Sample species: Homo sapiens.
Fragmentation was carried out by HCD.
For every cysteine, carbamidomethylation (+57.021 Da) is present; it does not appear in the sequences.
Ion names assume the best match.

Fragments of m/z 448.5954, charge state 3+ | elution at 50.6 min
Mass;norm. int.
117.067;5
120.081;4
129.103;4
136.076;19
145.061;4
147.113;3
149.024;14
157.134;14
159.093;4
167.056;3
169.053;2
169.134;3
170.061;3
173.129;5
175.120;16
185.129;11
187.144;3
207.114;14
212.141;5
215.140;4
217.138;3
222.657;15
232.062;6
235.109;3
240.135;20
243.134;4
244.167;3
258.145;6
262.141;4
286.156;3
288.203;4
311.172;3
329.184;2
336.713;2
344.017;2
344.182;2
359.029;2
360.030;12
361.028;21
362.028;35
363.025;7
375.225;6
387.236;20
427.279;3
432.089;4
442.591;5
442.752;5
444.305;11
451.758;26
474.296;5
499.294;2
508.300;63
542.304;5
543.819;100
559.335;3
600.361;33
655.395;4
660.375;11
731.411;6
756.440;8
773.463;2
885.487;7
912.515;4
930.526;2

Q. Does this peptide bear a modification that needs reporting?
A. No modifications to list.

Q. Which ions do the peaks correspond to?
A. a2 (117.067), b2 (145.061), int(LA-CO) (157.134), y1 (175.120), int(LA) (185.129), int(TL-CO) (187.144), int(TL) (215.140), y3 2+ (222.657), b3-H2O (240.135), int(LE) (243.134), b3 (258.145), b4-H2O (311.172), b4 (329.184), y5 2+ (336.713), int(LET) (344.182), y6 2+ (387.236), y3-NH3 (427.279), p-H2O 3+ (442.591), y7-H2O 2+ (442.752), y3 (444.305), y7 2+ (451.758), y8-H2O 2+ (499.294), y8 2+ (508.300), y4-NH3 (542.304), y9 2+ (543.819), y4 (559.335), y10 2+ (600.361), y5-NH3 (655.395), y6-NH3 (756.440), y6 (773.463), y7-NH3 (885.487)

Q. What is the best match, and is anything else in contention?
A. GSLALETLDLRR (near certain, 99%)

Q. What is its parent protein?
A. Transforming growth factor beta activator LRRC33 (NRROS, Q86YC3), residues 556 to 567.

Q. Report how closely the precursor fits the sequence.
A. Referenced to the computed m/z of 448.5929, the error is +5.6 ppm.